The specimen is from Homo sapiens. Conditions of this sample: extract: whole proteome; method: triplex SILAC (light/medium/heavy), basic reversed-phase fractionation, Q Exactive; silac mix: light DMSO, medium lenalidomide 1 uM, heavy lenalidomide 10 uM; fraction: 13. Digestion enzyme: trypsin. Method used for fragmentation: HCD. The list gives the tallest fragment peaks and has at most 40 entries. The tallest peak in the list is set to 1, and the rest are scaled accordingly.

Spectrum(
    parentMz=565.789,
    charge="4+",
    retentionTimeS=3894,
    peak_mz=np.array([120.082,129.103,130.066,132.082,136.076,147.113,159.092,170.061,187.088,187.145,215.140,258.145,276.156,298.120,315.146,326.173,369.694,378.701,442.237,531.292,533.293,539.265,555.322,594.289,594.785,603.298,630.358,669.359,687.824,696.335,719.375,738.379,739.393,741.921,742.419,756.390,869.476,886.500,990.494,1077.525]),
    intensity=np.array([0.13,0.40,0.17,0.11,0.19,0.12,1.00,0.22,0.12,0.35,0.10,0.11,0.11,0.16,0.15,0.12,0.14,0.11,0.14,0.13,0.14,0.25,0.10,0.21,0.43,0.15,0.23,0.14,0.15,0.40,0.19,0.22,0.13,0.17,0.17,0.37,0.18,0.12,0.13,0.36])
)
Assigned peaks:
y1-H2O: 129.103
y1: 147.113
W immonium: 159.092
y2-H2O: 258.145
y2: 276.156
int(WQ): 315.146
int(PDI): 326.173
b7-H2O++: 369.694
b7++: 378.701
y4: 533.293
y9++: 539.265
y10-H2O++: 594.289
y10-NH3++: 594.785
y10++: 603.298
b6: 669.359
y11-NH3++: 687.824
y11++: 696.335
y5: 719.375
b7-H2O: 738.379
b7: 756.390
b8: 869.476
y8: 990.494
y9: 1077.525
Sequence: KTPDINSLWQSGDVWKEEK
Estimated confidence: almost certain
Other possibilities: none close
Mods: none; Elemental formula: C101H154N26O33; Bond coverage: 10 of 18; Protein: Sterile alpha motif domain-containing protein 9 (SAMD9, Q5K651); Position in protein: 1504-1522; Protein's organism: Homo sapiens; Order not fixed by the main ion series: K1-N6, G12-V14, K16-E17